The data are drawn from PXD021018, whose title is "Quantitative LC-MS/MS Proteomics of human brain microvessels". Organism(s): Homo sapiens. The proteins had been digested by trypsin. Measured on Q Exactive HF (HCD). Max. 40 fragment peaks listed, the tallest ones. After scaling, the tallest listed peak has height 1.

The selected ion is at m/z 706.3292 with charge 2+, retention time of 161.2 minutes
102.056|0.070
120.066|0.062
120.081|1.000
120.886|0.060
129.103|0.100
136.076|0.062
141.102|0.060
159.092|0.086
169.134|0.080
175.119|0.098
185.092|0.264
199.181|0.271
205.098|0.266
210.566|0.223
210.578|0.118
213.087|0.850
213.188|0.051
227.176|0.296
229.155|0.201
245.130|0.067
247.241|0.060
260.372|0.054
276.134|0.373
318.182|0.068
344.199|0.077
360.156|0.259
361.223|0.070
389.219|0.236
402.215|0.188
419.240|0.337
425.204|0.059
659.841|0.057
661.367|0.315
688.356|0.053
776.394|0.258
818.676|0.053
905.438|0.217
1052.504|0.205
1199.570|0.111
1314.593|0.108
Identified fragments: y1 +R = 175.12 | y3 +PF = 419.24 | y5 +LE = 661.37 | y6 +D = 776.39 | y7 +E = 905.44 | y8 +F = 1052.50 | y9 +F = 1199.57 | y10 +D = 1314.59 | b2 +PD = 213.09 | b3 +F = 360.16 | y3-NH3 = 402.22 | a2 = 185.09 | int PF = 245.13 | imm(E) = 102.06 | imm(F) = 120.08
Proposed peptide: PDFFEDLEPFR 99%
Modifications: none; Formula: C67H90N14O20; Share of listed intensity explained: 58%; Cleavages seen: 8 of 10; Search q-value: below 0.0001; Protein match: Calnexin (CANX, P27824); Protein positions: 405-415; Taxon: Homo sapiens; Precursor neutral mass: 1410.644 Da; Residues whose order the peaks leave open: L7-E8, P9-F10